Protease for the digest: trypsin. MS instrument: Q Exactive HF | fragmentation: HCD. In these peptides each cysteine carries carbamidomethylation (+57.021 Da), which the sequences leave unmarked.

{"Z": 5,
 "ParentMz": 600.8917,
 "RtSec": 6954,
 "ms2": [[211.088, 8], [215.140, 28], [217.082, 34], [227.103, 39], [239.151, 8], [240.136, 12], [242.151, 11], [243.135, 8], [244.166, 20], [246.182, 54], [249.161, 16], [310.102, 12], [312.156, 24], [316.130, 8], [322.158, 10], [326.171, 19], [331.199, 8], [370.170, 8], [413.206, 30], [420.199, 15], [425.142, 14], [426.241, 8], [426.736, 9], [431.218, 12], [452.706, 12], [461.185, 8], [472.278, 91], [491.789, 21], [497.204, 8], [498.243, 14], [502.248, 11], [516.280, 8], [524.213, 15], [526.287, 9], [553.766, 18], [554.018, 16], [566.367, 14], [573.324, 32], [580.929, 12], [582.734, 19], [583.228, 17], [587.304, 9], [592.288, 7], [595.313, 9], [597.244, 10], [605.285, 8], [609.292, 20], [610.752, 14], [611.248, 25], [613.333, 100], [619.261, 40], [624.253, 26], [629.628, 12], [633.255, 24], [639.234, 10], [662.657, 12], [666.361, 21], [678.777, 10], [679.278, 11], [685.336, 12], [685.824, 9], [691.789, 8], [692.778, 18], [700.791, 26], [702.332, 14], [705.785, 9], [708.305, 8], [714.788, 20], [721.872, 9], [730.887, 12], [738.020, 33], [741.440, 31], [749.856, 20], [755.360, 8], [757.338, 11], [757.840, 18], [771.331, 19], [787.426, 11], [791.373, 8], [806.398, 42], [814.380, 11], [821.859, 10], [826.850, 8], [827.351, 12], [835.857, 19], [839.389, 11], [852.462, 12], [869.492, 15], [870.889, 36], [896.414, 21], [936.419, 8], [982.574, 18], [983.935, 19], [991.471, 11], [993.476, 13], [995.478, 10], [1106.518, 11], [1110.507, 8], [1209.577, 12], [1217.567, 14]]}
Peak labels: y6 613.333 | y13(2+) 806.398 | y10(2+) 573.324 | y7 741.440 | y11(2+) 666.361 | y9(2+) 491.789 | y12(2+) 749.856 | y2 244.166 | y9 982.574 | y8 869.492 | b10-18 993.476 | y8-17 852.462 | b15-17(2+) M+1 827.351 | y16(2+) 995.478 | y6-18 595.313 | y8-17(2+) 426.736 | y8-18(2+) 426.241 | y5 516.280 | y3 331.199 | b12-17(2+) 605.285 | b15-17(2+) 826.850 | y14(3+) 592.288
Leading candidate: SSQSIVHTNGNTYLEWYLQKPGQSPK with a potassium ion in place of a proton (+37.956 Da); the site is not settled
Confidence: 90%